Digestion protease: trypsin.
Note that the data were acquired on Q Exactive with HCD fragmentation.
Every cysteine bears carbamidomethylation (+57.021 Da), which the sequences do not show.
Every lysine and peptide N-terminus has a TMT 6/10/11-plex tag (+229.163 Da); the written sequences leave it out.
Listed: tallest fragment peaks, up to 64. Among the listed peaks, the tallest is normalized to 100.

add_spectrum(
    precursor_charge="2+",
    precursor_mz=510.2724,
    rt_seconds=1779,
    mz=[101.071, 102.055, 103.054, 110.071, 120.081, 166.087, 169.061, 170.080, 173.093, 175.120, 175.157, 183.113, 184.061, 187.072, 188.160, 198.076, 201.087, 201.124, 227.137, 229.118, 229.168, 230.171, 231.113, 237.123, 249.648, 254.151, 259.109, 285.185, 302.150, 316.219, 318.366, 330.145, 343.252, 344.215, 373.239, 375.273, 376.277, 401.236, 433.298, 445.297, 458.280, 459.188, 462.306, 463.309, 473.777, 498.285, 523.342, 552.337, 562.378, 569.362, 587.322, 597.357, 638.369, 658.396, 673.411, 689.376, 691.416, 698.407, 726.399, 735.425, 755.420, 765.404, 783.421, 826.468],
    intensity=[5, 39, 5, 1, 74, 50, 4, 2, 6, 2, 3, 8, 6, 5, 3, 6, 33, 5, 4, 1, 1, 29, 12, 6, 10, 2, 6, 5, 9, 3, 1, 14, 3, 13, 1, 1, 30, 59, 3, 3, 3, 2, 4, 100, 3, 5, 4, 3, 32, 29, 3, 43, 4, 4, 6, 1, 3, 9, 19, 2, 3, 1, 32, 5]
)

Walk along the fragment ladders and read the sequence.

Precursor neutral mass is 1018.530 Da (m/z 510.2724, charge state 2+).

Series: b; read from: N-terminus; start: a proton (1.007):
b1 344.215: +343.208 = N with the terminal +229.16
b2 401.236: +57.021 = G
b3 498.285: +97.049 = P
b4 597.357: +99.072 = V
b5 726.399: +129.042 = E
b6 783.421: +57.022 = G
From the last b ion to the whole peptide (MH+, less water): 218.11 = possibly A + F

Together the steps give NGPVEG[gap 218.11], with each open stretch written as its mass.

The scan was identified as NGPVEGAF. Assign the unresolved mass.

Gap 218.11 -> AF (218.106)
Peptide mass: 1018.529 Da (calculated).

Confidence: 99%
Ion assignments:
ion	m/z
Imm-E	102.06
Imm-F	120.08
y1	166.09
whole tag	230.17
y2	237.12
GPV internal	254.15
a1	316.22
b1	344.22
a2	373.24
b2	401.24
b3	498.29
a4	569.36
b4	597.36
a5	698.41
b5	726.40
b6-H2O	765.40
b6	783.42